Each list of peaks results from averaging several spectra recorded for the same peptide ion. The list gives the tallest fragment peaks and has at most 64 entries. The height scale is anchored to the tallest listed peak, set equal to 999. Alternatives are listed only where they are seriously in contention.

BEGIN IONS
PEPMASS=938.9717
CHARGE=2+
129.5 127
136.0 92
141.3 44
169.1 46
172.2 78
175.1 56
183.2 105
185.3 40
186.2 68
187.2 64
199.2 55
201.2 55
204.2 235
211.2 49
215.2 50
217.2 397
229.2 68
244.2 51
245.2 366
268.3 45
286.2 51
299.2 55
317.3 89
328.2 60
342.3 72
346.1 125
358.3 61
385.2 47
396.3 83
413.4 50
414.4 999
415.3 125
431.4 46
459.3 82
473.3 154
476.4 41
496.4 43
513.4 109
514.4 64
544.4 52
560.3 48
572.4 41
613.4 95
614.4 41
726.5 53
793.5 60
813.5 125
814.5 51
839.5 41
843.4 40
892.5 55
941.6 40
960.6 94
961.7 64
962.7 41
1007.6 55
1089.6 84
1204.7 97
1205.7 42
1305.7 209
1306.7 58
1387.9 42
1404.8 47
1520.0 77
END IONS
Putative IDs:
#1 MLIDVTDEFGNEVPLGK: 0.99
Calculated monoisotopic mass: 1875.9288 Da; Residues whose order the peaks leave open: M1-L2, G10-E12, G16-K17
Fragment matches: 204.2: y2 | 317.3: y3 | 414.4: y4 | 513.4: y5 | 813.5: y8 | 960.6: y9 | 1089.6: y10 | 1204.7: y11 | 1305.7: y12 | 1404.8: y13 | 245.2: b2 | 358.3: b3 | 473.3: b4 | 572.4: b5 | 186.2: y2-H2O | 299.2: y3-H2O | 396.3: y4-H2O | 496.4: y5-NH3 | 217.2: a2 | 544.4: a5 | 415.3: y4+i | 814.5: y8+i | 961.7: y9+i | 1205.7: y11+i | 1306.7: y12+i

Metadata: organism=Zea mays. Fragmentation type: HCD. MS2 resolution: low (0.5 m/z tolerance).